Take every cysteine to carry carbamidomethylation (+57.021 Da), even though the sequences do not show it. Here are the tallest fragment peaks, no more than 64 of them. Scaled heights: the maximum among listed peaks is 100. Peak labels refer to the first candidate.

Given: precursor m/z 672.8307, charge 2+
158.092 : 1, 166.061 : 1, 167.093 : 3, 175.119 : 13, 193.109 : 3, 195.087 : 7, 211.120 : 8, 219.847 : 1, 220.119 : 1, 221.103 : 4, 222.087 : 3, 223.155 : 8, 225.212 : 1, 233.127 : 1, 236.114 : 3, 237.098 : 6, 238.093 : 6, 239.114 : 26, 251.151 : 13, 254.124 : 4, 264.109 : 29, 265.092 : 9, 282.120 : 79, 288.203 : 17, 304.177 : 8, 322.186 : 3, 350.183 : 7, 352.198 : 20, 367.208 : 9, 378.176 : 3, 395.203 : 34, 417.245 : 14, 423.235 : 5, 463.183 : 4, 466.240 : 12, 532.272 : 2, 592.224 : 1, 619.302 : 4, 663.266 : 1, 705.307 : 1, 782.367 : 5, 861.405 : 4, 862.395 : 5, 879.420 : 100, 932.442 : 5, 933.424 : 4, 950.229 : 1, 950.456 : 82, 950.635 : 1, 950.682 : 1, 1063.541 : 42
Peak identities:
ion	m/z
y1 +R	175.12
y2 +L	288.20
y3 +E	417.25
y4 +D	532.27
y5 +S	619.30
y6 +Y	782.37
y7 +P	879.42
y8 +A	950.46
y9 +L	1063.54
b2 +(+43.01)-TH	282.12
b3 +L	395.20
b4 +A	466.24
y1-NH3	158.09
y7-H2O	861.41
y7-NH3	862.40
y8-H2O	932.44
y8-NH3	933.42
b2-H2O	264.11
a2	254.12
a3	367.21
internal HL-CO	223.16
internal HL	251.15
internal HLA	322.19
internal PYSD	463.18
internal PYSDE	592.22
internal PYSDEL	705.31
Candidate: (+43.01)-THLAPYSDELR
ID confidence: 0.90
Runners-up: none
Theoretical neutral mass: 1343.6470 Da | Intensity explained: 79% | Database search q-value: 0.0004 | Species: Homo sapiens | Observed mass: 1343.647 Da | Order not fixed by the main ion series: T1-H2

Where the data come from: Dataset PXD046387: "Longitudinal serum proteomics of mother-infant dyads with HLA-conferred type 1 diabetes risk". The sample originates from Homo sapiens. The enzyme used for digestion was trypsin. Measured on Q Exactive HF (HCD).